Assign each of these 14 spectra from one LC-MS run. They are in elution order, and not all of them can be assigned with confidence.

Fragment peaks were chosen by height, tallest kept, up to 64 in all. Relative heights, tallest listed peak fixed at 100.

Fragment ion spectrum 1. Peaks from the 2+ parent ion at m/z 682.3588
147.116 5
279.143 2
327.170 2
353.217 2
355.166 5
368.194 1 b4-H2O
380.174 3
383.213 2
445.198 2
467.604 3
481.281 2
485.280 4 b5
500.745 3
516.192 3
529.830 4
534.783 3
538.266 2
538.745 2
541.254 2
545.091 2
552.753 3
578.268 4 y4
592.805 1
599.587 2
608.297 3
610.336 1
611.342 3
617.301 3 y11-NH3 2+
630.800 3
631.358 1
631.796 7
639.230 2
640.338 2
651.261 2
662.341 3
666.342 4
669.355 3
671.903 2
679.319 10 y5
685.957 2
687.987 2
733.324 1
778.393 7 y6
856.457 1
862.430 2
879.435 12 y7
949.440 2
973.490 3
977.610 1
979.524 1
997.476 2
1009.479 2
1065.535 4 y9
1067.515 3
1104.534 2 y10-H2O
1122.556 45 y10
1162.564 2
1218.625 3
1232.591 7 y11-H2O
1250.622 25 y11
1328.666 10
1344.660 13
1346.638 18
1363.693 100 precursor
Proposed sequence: LQGSVTVTC(cam)RN(deam)K (65%) / LQGSVTVTC(cam)R(cit)NK (20%) / anything else (15%)
Observed mass: 1362.703 Da

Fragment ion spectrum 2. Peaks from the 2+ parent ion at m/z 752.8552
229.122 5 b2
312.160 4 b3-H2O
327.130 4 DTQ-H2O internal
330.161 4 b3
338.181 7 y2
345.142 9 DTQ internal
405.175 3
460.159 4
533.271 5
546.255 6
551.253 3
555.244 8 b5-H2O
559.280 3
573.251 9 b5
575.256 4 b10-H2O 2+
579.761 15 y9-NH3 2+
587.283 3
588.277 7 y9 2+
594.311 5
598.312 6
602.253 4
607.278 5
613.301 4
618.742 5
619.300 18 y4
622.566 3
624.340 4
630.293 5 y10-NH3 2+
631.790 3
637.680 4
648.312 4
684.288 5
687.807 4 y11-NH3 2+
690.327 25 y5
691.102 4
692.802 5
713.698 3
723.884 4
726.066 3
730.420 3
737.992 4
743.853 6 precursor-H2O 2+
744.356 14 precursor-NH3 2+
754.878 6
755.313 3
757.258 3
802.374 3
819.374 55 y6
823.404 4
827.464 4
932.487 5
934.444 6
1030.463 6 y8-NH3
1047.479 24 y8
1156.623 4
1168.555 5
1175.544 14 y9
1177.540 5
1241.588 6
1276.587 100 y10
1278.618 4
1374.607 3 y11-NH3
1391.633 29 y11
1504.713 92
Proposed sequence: IDTQDIEASH(cam)YR (75%) / anything else (25%)
Observed mass: 1503.696 Da

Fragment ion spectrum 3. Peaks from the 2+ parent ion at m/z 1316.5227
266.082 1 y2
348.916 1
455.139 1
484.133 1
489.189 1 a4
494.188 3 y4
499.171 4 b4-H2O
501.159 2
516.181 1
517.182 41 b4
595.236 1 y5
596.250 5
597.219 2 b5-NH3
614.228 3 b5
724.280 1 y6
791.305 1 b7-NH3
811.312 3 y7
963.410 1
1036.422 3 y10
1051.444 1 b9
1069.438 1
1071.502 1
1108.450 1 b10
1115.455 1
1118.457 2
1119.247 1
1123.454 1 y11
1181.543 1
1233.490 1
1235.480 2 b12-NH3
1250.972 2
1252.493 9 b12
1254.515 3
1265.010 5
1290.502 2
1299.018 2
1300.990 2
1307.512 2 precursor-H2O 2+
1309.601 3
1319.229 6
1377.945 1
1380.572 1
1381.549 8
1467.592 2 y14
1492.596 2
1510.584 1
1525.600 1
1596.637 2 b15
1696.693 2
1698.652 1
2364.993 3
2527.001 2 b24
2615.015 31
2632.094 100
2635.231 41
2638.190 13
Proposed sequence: QC(cam)NNPPPQN(deam)GGSPC(cam)SGPASETLDC(cam)S (95%) / QC(cam)NNPPPQ(deam)NGGSPC(cam)SGPASETLDC(cam)S (5%)
Calculated mass: 2631.0272 Da | Observed mass: 2631.031 Da

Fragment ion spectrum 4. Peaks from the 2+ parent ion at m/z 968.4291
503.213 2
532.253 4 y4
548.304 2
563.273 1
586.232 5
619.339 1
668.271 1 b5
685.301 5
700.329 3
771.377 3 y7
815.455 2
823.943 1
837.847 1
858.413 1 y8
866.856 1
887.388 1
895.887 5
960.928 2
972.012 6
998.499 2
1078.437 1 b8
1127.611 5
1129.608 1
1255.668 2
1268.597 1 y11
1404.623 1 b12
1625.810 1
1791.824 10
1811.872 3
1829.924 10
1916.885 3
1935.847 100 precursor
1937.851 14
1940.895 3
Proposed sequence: (cam)-LSC(cam)SYSHWSAPAPQC(cam)K (35%) / anything else (65%)
Observed mass: 1934.844 Da

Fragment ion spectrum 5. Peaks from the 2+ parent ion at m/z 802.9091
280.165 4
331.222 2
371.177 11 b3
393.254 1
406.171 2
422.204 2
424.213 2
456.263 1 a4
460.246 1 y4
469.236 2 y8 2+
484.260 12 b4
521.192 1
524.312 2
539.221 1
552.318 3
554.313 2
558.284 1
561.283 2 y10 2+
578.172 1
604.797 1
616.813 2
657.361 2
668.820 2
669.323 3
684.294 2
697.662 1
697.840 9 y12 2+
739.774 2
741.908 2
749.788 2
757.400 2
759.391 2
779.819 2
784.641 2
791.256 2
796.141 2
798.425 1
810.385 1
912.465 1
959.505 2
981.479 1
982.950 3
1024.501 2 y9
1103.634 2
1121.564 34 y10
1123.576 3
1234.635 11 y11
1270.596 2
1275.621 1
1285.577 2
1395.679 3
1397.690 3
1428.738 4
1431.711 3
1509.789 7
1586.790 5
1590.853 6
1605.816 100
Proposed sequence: PIC(cam)LPSKDYAEVGR (90%)
Calculated mass: 1603.8028 Da | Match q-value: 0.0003 | Observed mass: 1603.804 Da

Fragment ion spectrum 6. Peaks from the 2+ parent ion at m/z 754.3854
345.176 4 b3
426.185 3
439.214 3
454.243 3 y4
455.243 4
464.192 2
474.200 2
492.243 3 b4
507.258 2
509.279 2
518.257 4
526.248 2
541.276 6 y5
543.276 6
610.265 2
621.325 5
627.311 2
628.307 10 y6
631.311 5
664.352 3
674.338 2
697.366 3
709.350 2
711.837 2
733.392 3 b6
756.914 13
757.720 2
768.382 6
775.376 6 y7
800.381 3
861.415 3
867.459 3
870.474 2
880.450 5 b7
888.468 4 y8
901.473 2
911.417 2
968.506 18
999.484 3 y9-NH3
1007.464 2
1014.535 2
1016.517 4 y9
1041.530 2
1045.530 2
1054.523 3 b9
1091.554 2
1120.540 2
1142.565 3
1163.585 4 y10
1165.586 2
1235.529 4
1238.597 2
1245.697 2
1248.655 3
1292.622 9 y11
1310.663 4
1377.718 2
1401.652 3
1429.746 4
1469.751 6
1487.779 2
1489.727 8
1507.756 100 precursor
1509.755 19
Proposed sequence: SKEFQLFSSP(ox)HGK (25%) / SKEFQLFSSPH(ox)GK (15%) / anything else (60%)
Observed mass: 1506.756 Da

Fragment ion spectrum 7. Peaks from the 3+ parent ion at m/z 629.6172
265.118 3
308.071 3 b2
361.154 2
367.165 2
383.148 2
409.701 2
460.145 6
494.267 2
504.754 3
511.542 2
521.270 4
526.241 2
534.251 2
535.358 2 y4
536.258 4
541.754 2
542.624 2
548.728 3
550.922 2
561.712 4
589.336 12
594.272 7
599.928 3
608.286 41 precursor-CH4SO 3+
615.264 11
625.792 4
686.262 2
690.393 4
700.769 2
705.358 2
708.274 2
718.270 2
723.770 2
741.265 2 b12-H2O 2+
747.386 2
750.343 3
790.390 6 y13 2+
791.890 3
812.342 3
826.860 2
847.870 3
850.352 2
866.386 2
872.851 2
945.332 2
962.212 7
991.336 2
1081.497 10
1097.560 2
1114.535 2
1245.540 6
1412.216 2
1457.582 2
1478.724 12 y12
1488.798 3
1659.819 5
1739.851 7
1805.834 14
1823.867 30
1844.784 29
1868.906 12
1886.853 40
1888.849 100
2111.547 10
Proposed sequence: M(ox)C(cam)TAFHDNEETFLKK (45%) / anything else (55%)
Observed mass: 1885.830 Da

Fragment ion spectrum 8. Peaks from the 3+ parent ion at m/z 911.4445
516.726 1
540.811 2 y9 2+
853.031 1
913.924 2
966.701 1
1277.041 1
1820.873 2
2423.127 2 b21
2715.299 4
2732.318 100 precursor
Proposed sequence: C(cam)PFPSRPDN(deam)GFVNYPAKPTLYYK (45%) / C(cam)PFPSRPDNGFVN(deam)YPAKPTLYYK (10%) / anything else (45%)
Observed mass: 2731.312 Da

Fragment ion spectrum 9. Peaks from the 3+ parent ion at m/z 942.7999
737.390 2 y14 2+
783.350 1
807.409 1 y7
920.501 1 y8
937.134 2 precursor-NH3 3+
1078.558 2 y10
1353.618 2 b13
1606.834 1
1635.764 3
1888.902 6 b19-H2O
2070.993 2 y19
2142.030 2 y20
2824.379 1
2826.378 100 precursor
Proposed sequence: DALTNAVAHVDDMPNALSALSDLHAHK (90%)
Calculated mass: 2825.3766 Da | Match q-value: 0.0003 | Observed mass: 2825.378 Da

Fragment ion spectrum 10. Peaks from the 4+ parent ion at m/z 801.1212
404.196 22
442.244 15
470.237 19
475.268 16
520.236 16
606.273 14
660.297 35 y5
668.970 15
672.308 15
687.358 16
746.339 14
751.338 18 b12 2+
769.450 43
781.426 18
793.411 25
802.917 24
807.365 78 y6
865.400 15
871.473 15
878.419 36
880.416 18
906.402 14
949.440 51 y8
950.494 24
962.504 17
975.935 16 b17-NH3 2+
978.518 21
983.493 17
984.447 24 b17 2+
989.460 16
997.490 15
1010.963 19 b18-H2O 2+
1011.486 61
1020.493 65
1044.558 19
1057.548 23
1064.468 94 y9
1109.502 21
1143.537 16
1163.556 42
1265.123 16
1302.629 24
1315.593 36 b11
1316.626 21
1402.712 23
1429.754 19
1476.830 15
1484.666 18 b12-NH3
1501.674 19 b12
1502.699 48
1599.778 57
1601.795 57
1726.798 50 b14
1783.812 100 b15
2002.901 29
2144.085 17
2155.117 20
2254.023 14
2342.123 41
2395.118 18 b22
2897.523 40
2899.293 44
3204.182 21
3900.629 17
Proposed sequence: DGWHSWPIAHQWPQGPSAVDAAFS(-h2o)WEEK (15%) / DGWHSWPIAHQWPQGPSAVDAAFSWE(-h2o)EK (10%) / DGWHSWPIAHQWPQGPSAVDAAFSWEE(-h2o)K (10%) / anything else (65%)
Observed mass: 3200.456 Da

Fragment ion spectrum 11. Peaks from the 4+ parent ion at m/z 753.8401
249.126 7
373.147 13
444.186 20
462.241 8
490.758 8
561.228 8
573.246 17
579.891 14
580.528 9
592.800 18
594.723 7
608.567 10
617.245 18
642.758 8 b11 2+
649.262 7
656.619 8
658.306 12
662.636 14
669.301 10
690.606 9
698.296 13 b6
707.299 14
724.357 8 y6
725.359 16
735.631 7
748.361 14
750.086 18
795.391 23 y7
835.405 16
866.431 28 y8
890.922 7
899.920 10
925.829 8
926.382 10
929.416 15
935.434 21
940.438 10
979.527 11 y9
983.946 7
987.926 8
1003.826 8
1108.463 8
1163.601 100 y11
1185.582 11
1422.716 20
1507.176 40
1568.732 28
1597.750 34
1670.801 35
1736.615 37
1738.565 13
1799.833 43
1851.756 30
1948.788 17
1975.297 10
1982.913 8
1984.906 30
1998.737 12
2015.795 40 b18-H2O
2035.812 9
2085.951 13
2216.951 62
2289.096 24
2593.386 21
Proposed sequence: SHC(cam)IAEVENDEM(ox)PADLPSLAADFVESK with a sodium ion in place of a proton (+21.982 Da); the site is not settled (35%) / SHC(cam)IAEVENDEMP(ox)ADLPSLAADFVESK, carrying a sodium ion in place of a proton (+21.982 Da) at an undetermined site (5%) / anything else (60%)
Observed mass: 3011.331 Da

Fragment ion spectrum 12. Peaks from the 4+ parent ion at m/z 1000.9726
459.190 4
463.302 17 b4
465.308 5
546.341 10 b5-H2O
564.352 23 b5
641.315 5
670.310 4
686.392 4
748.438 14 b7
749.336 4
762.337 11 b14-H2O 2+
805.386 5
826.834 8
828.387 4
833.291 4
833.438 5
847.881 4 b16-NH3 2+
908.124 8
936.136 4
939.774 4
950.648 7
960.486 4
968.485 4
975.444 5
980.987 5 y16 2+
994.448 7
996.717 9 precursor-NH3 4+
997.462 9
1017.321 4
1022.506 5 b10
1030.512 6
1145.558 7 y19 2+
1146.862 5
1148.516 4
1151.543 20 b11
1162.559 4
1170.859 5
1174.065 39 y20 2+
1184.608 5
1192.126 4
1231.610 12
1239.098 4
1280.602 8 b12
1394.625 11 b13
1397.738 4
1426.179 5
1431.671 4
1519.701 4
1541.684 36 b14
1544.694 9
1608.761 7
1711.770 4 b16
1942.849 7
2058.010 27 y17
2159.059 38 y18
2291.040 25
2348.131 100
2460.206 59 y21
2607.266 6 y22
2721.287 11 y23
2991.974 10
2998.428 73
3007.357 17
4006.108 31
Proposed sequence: HLIVTPSGC(cam)GEQ(deam)NM(ox)IGMTPTVIAVHYLDETEQWEK (75%) / HLIVTPSGC(cam)GEQN(deam)M(ox)IGMTPTVIAVHYLDETEQWEK (15%)
Observed mass: 3999.861 Da

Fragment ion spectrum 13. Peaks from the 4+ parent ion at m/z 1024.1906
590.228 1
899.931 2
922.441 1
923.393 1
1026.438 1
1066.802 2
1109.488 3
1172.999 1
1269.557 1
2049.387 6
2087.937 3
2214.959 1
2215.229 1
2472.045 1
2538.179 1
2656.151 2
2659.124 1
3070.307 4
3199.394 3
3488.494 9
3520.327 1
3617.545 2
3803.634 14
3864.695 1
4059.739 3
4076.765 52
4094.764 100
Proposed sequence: no peptide assigned
Observed mass: 4092.733 Da

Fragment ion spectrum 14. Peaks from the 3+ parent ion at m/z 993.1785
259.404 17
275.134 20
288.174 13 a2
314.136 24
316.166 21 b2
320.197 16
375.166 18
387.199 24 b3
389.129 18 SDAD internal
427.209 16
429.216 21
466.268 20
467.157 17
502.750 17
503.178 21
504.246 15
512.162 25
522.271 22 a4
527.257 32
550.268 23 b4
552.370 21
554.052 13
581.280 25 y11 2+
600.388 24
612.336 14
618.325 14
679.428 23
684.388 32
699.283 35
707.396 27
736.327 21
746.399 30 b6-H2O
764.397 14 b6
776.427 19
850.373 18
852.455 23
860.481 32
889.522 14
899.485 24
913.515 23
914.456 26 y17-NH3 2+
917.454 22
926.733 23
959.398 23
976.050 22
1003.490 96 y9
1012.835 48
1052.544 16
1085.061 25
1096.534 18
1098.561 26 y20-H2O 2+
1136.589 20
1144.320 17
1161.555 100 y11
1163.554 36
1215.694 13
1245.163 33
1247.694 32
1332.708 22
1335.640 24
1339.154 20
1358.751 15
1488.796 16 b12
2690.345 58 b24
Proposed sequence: LW(ox)AYLTIQQLLEQTVSASDADQQALR (40%) / anything else (60%)
Observed mass: 2976.514 Da

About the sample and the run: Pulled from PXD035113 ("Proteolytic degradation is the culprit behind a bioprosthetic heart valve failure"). The origin of the sample is Homo sapiens. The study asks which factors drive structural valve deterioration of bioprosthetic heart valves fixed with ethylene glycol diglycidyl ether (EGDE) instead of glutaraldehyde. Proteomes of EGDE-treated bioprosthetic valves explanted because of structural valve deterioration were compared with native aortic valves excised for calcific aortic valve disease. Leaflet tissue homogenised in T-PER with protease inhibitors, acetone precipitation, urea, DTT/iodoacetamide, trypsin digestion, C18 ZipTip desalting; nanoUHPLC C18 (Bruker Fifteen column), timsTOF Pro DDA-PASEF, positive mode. The protein sample was treated with trypsin for digestion.